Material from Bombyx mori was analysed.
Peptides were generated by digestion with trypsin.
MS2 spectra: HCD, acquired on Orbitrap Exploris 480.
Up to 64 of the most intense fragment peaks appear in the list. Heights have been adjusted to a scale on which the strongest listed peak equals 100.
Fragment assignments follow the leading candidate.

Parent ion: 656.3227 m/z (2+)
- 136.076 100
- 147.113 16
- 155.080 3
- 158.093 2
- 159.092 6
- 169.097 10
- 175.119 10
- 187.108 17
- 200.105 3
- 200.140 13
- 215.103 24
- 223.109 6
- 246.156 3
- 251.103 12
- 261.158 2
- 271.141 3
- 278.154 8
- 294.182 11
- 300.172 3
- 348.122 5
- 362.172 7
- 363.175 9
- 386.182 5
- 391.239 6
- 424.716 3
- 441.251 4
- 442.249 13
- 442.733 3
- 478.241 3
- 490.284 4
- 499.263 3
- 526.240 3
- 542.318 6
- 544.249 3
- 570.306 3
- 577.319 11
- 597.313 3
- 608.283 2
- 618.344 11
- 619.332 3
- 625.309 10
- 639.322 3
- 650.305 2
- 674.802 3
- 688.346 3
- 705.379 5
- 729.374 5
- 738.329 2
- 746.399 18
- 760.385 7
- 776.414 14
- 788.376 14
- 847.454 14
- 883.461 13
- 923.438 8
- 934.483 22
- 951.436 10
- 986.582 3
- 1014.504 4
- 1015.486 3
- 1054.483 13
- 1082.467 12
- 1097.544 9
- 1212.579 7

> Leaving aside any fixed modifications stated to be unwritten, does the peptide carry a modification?
No.

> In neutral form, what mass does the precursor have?
1310.631 Da = 2 × (m/z − 1.00728).

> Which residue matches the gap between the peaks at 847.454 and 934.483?
Observed 87.029, residue mass 87.032, matched to serine (S).

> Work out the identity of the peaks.
147.113: y1 +K
278.154: y2 +M
391.239: y3 +L
577.319: y4 +W
705.379: y5 +Q
776.414: y6 +A
847.454: y7 +A
934.483: y8 +S
1097.544: y9 +Y
1212.579: y10 +D
215.103: b2 +VD
688.346: y5-NH3
187.108: a2
200.105: int AQ
223.109: int YS-CO
251.103: int YS
271.141: int AAQ
300.172: int WL
386.182: int AQW
136.076: Y immonium
159.092: W immonium

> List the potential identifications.
#1 VDYSAAQWLMK - high